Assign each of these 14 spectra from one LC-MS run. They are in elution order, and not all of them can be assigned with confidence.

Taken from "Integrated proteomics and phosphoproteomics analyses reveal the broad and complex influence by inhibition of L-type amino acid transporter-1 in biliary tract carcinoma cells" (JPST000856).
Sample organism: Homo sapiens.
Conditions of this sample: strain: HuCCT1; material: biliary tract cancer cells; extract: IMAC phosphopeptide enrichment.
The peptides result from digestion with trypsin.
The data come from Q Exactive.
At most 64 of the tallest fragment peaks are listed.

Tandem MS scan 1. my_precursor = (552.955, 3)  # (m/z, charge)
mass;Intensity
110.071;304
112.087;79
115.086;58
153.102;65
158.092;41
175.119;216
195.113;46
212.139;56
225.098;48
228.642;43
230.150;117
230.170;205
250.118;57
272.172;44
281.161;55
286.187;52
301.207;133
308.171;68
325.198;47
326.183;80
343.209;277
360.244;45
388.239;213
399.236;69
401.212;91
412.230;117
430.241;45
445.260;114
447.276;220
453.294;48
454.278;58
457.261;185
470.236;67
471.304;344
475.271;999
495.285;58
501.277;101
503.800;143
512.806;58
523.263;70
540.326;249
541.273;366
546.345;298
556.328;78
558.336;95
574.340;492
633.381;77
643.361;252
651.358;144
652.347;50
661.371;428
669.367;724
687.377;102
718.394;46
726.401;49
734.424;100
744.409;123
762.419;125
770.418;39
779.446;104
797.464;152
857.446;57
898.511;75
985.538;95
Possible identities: not identified

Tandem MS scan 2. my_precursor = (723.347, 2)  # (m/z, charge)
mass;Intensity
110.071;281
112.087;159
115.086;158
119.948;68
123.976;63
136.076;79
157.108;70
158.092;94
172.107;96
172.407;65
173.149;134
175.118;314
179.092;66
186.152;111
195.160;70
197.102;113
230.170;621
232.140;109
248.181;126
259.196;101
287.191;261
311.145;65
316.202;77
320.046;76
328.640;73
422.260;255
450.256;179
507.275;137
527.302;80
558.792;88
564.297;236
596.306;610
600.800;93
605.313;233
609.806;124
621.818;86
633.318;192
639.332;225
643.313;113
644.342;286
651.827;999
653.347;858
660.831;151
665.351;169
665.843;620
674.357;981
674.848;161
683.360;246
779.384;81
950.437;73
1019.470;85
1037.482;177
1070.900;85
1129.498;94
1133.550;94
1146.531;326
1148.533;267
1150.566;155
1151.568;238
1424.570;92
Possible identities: unknown

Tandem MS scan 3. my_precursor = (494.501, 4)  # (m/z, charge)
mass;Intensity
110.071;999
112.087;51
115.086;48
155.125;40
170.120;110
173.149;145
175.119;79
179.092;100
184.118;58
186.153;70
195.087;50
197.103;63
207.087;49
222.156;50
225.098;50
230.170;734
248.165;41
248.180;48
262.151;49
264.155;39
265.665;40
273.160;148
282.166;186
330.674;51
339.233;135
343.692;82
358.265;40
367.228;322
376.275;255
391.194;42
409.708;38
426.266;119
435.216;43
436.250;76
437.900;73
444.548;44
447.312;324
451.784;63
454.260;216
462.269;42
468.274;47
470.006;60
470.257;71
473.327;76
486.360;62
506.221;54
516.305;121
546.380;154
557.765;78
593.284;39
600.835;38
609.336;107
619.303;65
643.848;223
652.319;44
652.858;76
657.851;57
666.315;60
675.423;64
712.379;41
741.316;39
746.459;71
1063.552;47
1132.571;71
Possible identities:
* [+229.1629]-HSHS[+79.9663]GEERAEVAK[+229.1629] (0.98)
Modifications: a TMT 6/10/11-plex tag on the N-terminus, phosphorylation on S4 and a TMT 6/10/11-plex tag on K13 | Theoretical neutral mass: 1973.9726 Da | Bonds covered: 10 of 12 | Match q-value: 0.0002 | Taxon: Homo sapiens
Matched peaks: Imm-H (110.071), Imm-R-NH3 (112.087), b1++ (184.118), int SH-CO (197.103), int SH-H2O (207.087), int SH (225.098), tag ion (230.170), b4-H3PO4++ (330.674), a1 (339.233), y1-H2O (358.265), b1 (367.228), y1 (376.275), a2 (426.266), b2-H2O (436.250), y2 (447.312), y6++ (451.784), b2 (454.260), p-H3PO4++++ (470.006), p-H3PO4++++ iso1 (470.257), y7++ (516.305), y3 (546.380), y9++ (609.336), y10-H3PO4++ (643.848), b10-H3PO4++ (666.315), y4 (675.423), y11-H3PO4++ (712.379), y5 (746.459)

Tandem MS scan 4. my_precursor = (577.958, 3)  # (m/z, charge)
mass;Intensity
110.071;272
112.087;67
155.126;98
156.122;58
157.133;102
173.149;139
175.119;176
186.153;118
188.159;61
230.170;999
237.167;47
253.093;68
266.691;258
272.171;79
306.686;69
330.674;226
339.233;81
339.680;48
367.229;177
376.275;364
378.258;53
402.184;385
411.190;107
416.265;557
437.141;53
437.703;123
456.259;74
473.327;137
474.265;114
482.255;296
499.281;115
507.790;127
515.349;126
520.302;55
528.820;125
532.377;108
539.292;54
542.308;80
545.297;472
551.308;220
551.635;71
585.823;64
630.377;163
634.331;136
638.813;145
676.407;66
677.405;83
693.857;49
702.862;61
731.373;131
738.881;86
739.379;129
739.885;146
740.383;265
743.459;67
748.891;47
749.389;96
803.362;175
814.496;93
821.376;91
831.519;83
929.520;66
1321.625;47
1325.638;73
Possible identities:
* [+229.1629]-T[+79.9663]ADRWYREGLR (0.45)
* none of these (0.55)
Matched peaks: Imm-R-NH3 (112.087), y1 (175.119), tag ion (230.170), y5-H2O++ (306.686), b1 (411.190), y4-H2O (456.259), y4 (474.265), b3-H3PO4 (499.281), p-H3PO4+++ (545.297), y5 (630.377)

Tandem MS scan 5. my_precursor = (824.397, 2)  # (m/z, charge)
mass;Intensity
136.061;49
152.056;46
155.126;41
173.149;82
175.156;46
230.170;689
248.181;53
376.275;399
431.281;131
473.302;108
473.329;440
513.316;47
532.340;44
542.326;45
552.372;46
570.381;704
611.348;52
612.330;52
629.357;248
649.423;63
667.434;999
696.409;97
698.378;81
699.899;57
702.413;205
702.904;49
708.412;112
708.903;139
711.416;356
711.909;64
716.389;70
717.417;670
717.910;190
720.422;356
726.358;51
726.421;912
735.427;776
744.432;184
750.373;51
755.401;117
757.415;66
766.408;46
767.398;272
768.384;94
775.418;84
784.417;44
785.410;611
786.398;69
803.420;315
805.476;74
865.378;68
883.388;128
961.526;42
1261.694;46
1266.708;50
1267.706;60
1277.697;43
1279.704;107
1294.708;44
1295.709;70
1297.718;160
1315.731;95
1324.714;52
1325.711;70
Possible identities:
* [+229.1629]-SRS[+79.9663]SSS[+79.9663]PPPK[+229.1629] (0.40)
* [+229.1629]-SRSSS[+79.9663]S[+79.9663]PPPK[+229.1629] (0.30)
* [+229.1629]-SRSS[+79.9663]SS[+79.9663]PPPK[+229.1629] (0.25)
Too few site-determining ions to place the modification firmly.
Taxon: Homo sapiens
Matched peaks, taking the likeliest candidate: tag ion (230.170), y1 (376.275), b2 (473.302), y2 (473.329), b3-H3PO4 (542.326), y3-H2O (552.372), y3 (570.381), b4-H3PO4 (629.357), y4-H2O (649.423), y4 (667.434), b5-H3PO4 (716.389), b6-H3PO4 (883.388)

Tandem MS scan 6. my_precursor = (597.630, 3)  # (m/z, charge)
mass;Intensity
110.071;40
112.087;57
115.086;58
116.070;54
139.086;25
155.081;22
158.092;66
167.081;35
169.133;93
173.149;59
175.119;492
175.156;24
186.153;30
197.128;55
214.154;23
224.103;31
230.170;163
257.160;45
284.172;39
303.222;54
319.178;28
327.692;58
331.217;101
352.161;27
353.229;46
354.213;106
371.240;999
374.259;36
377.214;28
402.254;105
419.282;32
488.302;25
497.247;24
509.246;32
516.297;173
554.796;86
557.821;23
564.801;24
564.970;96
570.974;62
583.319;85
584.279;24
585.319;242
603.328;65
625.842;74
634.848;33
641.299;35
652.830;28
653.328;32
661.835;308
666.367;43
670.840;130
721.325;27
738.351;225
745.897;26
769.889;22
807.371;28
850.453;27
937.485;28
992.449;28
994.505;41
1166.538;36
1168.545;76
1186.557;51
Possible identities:
* [+229.1629]-TANS[+79.9663]PGSGARPDPVR (0.99)
Modifications: a TMT 6/10/11-plex tag on the N-terminus and phosphorylation on S4 | Theoretical neutral mass: 1789.8675 Da | Bonds covered: 7 of 14 | Taxon: Homo sapiens
Matched peaks: Imm-R-NH3 (112.087), int PG (155.081), y1-NH3 (158.092), int PV-CO (169.133), y1 (175.119), int PV (197.128), tag ion (230.170), y2-NH3 (257.160), a1 (303.222), b1 (331.217), y3-H2O (353.229), y3-NH3 (354.213), y3 (371.240), a2 (374.259), b2 (402.254), a3 (488.302), b3 (516.297), y11++ (554.796), p-H3PO4+++ (564.970), y5 (583.319), b4-H3PO4 (585.319), b12-H3PO4++ (661.835), y8-NH3 (850.453), y9-NH3 (937.485), y10-NH3 (994.505)

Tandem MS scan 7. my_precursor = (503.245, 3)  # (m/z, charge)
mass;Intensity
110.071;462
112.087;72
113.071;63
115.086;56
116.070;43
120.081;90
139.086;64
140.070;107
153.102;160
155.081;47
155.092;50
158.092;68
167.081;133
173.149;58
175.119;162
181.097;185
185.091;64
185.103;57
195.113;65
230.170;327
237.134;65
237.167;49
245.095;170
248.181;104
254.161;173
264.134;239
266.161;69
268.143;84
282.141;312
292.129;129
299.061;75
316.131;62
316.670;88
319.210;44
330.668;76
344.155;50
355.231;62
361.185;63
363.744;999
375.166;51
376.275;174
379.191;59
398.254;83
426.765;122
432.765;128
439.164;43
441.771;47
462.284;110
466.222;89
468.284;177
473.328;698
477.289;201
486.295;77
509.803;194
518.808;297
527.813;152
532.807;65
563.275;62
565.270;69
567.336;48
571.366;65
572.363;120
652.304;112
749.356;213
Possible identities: unassigned

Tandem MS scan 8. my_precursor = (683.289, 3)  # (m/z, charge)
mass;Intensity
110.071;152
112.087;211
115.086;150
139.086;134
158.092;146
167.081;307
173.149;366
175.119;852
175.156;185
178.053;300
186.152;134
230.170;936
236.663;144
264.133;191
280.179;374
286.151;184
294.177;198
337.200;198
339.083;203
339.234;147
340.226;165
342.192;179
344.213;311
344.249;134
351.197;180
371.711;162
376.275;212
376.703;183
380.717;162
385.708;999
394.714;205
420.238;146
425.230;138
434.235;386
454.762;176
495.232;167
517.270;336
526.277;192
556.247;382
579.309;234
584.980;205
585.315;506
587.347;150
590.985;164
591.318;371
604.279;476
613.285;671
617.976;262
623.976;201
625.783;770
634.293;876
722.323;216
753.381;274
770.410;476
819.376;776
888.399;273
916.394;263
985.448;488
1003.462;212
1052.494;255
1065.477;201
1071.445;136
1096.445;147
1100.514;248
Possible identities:
* [+229.1629]-RNSNS[+79.9663]PPS[+79.9663]PSSMNQR (0.95)
Modifications: a TMT 6/10/11-plex tag on the N-terminus, phosphorylation on S5 and phosphorylation on S8 | Theoretical neutral mass: 2046.8547 Da | Bonds covered: 5 of 14 | Taxon: Homo sapiens
Matched peaks: Imm-R-NH3 (112.087), y1-NH3 (158.092), y1 (175.119), tag ion (230.170), y2-NH3 (286.151), b3++ (294.177), b4-H2O++ (342.192), b4++ (351.197), b5-H3PO4++ (385.708), b6-H3PO4++ (434.235), b3 (587.347), y6 (722.323), b5-H3PO4 (770.410), y7 (819.376), y8-H3PO4 (888.399), y9-H3PO4 (985.448)

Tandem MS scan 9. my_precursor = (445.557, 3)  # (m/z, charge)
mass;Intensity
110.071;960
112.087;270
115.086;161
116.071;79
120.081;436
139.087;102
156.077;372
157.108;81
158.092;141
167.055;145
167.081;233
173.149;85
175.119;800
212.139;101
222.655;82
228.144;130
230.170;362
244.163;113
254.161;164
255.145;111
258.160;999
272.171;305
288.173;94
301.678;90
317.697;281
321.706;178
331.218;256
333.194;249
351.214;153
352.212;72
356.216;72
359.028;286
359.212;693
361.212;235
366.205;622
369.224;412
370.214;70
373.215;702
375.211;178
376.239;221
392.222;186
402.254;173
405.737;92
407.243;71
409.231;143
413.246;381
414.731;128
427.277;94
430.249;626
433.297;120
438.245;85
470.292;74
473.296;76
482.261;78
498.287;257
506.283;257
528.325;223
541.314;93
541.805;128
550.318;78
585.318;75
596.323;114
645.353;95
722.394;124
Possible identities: no confident match

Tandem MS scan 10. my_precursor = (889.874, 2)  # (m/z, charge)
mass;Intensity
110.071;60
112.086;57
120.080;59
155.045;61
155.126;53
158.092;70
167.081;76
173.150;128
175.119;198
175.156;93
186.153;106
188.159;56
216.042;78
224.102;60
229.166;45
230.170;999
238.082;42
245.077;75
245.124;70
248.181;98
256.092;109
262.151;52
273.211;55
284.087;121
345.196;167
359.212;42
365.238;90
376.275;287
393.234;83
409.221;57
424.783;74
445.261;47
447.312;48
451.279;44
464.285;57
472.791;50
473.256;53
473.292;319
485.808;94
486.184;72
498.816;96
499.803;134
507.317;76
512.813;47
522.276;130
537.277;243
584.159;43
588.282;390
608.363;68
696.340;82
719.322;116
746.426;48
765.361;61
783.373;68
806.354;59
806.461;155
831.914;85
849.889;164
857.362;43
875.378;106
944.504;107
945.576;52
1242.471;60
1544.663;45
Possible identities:
* [+229.1629]-YESSSY[+79.9663]TDQFSR (0.80)
* [+229.1629]-YESSSYT[+79.9663]DQFSR (0.15)
Too few site-determining ions to place the modification firmly.
Taxon: Homo sapiens
Matched peaks, taking the likeliest candidate: Imm-R-NH3 (112.086), Imm-F (120.080), y1-NH3 (158.092), y1 (175.119), Imm-Y(ph) (216.042), tag ion (230.170), y2-NH3 (245.124), y2 (262.151), a1 (365.238), b1 (393.234), y3 (409.221), b2 (522.276), y4 (537.277), b4 (696.340), b5-H2O (765.361), b5 (783.373), b8 (1242.471)

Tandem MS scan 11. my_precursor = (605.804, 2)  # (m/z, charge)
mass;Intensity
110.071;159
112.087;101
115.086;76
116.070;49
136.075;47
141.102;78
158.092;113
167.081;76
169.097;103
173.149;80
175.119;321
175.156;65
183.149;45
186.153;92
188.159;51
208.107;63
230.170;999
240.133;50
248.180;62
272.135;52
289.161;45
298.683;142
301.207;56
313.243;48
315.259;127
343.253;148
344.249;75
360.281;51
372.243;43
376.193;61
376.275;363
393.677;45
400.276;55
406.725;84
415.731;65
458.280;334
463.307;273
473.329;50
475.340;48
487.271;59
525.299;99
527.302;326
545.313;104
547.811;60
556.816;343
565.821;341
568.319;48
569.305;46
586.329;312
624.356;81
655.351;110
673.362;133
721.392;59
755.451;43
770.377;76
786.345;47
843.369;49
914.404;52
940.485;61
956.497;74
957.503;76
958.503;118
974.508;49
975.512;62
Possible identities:
* [+229.1629]-LDS[+79.9663]PLSNR (0.95)
Modifications: a TMT 6/10/11-plex tag on the N-terminus and phosphorylation on S3 | Theoretical neutral mass: 1209.5958 Da | Bonds covered: 6 of 7 | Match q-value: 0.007 | Taxon: Homo sapiens
Matched peaks: Imm-R-NH3 (112.087), y1-NH3 (158.092), y1 (175.119), tag ion (230.170), y2-NH3 (272.135), y2 (289.161), a1 (315.259), b1 (343.253), y3 (376.193), b2 (458.280), b3-H3PO4 (527.302), p-H3PO4++ (556.816), y5-H2O (568.319), y5-NH3 (569.305), y5 (586.329), b4-H3PO4 (624.356), y6-H3PO4 (655.351), y7-H3PO4 (770.377)

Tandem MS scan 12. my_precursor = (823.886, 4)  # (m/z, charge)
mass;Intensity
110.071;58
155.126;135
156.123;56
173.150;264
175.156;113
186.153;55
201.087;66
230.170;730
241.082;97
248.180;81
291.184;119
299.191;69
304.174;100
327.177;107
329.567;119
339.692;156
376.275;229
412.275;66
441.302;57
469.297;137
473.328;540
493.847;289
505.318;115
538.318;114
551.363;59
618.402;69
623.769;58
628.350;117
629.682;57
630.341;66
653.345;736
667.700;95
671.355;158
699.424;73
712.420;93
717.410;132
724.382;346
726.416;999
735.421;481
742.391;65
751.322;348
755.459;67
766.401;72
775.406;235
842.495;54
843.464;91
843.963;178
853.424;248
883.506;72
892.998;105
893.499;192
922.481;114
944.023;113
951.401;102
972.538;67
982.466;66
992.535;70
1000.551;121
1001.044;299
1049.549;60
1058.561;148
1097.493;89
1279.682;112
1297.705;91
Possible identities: unidentified

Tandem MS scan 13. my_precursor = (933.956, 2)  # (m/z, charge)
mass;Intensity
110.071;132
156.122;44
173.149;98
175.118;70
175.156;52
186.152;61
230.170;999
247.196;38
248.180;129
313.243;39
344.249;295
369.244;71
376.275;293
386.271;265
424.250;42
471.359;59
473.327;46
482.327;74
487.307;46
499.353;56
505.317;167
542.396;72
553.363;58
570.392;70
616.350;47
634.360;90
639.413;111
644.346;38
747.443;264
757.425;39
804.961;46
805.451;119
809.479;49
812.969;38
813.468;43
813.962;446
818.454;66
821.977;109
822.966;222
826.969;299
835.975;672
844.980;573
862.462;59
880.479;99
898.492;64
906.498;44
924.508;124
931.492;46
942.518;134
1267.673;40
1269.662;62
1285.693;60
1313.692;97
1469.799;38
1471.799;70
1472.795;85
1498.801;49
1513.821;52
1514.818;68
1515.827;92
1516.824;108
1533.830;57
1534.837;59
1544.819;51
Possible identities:
* [+229.1629]-RLAS[+79.9663]TS[+79.9663]DIEEK[+229.1629] (0.70)
* [+229.1629]-RLAST[+79.9663]S[+79.9663]DIEEK[+229.1629] (0.25)
Too few site-determining ions to place the modification firmly.
Taxon: Homo sapiens
Matched peaks, taking the likeliest candidate: tag ion (230.170), y1 (376.275), b1 (386.271), a2 (471.359), b2-NH3 (482.327), y2-H2O (487.307), b2 (499.353), y2 (505.317), a3 (542.396), b3-NH3 (553.363), b3 (570.392), y3-H2O (616.350), y3 (634.360), b4-H3PO4 (639.413), y4 (747.443), y5 (862.462), y6-H3PO4 (931.492)

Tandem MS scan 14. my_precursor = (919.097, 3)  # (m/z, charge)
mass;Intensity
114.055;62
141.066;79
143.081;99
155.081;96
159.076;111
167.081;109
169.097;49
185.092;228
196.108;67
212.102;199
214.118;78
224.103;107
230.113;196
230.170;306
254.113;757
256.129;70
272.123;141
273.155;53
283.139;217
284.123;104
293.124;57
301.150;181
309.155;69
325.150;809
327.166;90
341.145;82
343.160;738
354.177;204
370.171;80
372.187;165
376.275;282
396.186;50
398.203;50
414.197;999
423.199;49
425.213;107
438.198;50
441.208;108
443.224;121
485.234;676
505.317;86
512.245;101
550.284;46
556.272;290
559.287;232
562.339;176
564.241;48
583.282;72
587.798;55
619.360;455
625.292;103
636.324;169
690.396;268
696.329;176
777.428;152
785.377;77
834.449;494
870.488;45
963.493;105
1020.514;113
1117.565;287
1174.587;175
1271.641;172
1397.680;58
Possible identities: none found